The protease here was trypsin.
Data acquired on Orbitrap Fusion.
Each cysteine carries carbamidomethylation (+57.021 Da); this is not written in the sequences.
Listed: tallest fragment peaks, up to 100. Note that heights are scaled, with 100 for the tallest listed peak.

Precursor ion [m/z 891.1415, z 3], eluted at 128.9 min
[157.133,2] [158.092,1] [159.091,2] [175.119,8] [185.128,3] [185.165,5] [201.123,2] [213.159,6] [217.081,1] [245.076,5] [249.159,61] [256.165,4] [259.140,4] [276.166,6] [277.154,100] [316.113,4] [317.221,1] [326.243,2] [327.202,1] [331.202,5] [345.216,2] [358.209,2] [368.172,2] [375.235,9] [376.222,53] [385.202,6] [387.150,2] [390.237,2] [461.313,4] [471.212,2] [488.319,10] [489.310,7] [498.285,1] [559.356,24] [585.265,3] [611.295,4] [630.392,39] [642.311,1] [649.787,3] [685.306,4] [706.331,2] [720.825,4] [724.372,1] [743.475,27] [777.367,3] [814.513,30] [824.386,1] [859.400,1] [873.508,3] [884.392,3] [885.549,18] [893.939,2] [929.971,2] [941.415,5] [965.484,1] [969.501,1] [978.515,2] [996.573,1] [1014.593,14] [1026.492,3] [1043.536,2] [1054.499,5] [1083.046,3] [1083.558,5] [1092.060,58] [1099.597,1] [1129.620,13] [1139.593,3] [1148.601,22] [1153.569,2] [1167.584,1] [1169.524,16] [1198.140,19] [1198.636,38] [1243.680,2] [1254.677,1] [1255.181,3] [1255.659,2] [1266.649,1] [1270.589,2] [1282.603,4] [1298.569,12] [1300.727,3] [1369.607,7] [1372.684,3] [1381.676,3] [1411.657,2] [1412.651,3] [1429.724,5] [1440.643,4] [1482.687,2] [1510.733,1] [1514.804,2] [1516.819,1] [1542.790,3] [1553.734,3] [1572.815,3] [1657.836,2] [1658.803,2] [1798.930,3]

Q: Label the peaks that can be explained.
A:
m/z 157.13: internal AL-CO
m/z 158.09: y1-NH3
m/z 175.12: y1
m/z 185.13: internal AL
m/z 185.17: internal LV-CO
m/z 201.12: internal VT
m/z 213.16: internal LV
m/z 217.08: internal SE
m/z 245.08: internal DE
m/z 249.16: a2
m/z 256.17: internal AAL
m/z 276.17: y2
m/z 277.15: b2
m/z 316.11: internal DEA
m/z 326.24: internal LVL
m/z 327.20: internal AALA
m/z 358.21: b3-H2O
m/z 375.24: y3
m/z 376.22: b3
m/z 385.20: internal PMR
m/z 387.15: internal DEAA
m/z 461.31: a4
m/z 488.32: y4
m/z 489.31: b4
m/z 498.29: internal LPMR
m/z 559.36: y5
m/z 611.30: internal PMRPE
m/z 630.39: y6
m/z 743.48: y7
m/z 814.51: y8
m/z 873.51: b7
m/z 885.55: y9
m/z 893.94: b16++
m/z 969.50: y19-NH3++
m/z 996.57: y10-H2O
m/z 1014.59: y10
m/z 1043.54: y20++
m/z 1083.05: y21-H2O++
m/z 1092.06: y21++
m/z 1099.60: b9
m/z 1129.62: y11
m/z 1139.59: b10-NH3
m/z 1148.60: y22++
m/z 1198.14: y23++
m/z 1198.64: b23++
m/z 1254.68: y24++
m/z 1255.18: y24++ isotope
m/z 1372.68: b12
m/z 1429.72: b13
m/z 1514.80: a14
m/z 1542.79: b14
m/z 1572.82: y16
m/z 1657.84: b15
m/z 1798.93: y18

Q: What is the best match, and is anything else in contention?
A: YLVLPMRPEGSEGLDEAALAALVTR
Confidence: very strong

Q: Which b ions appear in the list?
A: b2, b3, b4, b7, b9, b12, b13, b14, b15, b16 and b23.

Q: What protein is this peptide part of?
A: nitrile hydratase (nthA, Q5LTU8, Ruegeria pomeroyi), residues 167 to 191.

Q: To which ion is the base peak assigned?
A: m/z 277.154 is identified as b2, representing the first 2 residues (YL), charge 1+.

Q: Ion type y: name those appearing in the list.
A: y1, y2, y3, y4, y5, y6, y7, y8, y9, y10, y11, y16, y18, y20, y21, y22, y23 and y24.